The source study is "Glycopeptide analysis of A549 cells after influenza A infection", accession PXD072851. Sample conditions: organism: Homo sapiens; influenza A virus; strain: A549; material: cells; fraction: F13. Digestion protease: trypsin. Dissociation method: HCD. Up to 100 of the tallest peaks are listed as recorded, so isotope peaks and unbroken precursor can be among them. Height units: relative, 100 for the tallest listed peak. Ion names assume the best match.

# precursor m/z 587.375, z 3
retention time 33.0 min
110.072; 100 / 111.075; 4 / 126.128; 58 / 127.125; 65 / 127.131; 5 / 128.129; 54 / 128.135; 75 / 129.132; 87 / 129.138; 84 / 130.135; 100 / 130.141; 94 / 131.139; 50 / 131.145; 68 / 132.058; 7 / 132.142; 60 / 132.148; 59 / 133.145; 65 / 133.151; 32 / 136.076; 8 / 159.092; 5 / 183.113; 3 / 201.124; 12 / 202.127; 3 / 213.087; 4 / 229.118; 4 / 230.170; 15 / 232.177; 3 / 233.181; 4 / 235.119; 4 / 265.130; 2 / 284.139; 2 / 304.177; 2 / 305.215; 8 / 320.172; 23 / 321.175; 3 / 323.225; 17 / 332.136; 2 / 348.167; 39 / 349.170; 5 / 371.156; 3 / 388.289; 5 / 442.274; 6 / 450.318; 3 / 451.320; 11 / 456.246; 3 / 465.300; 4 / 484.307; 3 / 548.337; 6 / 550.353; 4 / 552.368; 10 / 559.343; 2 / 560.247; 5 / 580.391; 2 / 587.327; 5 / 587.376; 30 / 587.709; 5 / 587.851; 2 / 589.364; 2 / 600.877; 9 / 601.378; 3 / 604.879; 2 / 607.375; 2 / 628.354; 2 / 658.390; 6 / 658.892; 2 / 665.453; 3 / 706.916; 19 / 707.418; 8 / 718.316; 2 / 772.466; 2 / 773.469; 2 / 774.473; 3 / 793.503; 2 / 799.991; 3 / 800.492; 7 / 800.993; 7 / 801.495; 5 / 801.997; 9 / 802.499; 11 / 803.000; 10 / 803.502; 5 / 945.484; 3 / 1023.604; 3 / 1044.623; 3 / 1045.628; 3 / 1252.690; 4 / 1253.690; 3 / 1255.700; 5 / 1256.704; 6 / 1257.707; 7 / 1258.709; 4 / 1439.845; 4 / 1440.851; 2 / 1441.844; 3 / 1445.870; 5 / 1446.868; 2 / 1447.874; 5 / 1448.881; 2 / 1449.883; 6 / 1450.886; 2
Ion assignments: y(1) 451.320, y(2) 552.368, y(3) 665.453, y(6) 1023.604, b(3)++ 484.307, b(4)++ 548.337, b(5)++ 604.879, parent+++ 587.376, cleaved tag 305.215, reporter 126.128, reporter 127.125, reporter 127.131, reporter 128.129, reporter 128.135, reporter 129.132, reporter 129.138, reporter 130.135, reporter 130.141, reporter 131.139, reporter 131.145, reporter 132.142, reporter 132.148, reporter 133.145, reporter 133.151, parent+++ isotope 587.709
Ranked matches:
1. [+304.2071]-K[+304.2071]TEQITK[+304.2071] - very likely
PTMs: a TMTpro tag on the N-terminus, a TMTpro tag on K1 and a TMTpro tag on K7
Calculated monoisotopic mass: 1759.1025 Da
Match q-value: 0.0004
Protein's organism: Homo sapiens
Neutral mass: 1759.103 Da
Stretches of unproven order: T2-E3